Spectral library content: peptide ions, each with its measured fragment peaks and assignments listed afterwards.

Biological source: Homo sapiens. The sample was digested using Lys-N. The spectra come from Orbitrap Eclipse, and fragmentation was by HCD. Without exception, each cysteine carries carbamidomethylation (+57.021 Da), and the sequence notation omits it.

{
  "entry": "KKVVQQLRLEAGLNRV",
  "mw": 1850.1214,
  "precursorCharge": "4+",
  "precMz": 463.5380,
  "peak_list": {"120.081": 51.7, "129.102": [98.0, "b2 2+"], "129.683": 19.5, "136.076": 26.4, "205.661": 46.3, "229.039": 72.0, "240.171": [19.3, "b2-NH3"], "388.229": [91.1, "y3"], "399.213": 20.3, "454.726": 25.0, "501.313": [26.4, "y4"], "514.302": [35.6, "y9 2+"], "558.337": [76.2, "y5"], "562.320": 25.5, "570.848": [38.1, "y10 2+"], "585.348": 33.7, "603.366": [22.7, "b10-NH3 2+"], "603.870": 36.6, "625.321": 31.2, "626.359": [29.9, "y11-NH3 2+"], "629.372": [40.3, "y6"], "631.842": 45.5, "634.872": [100.0, "y11 2+"], "667.404": [38.0, "b12-NH3 2+"], "724.400": 27.4, "768.409": 23.3, "793.379": 23.2, "916.087": 19.7}
}
Match probability: 99%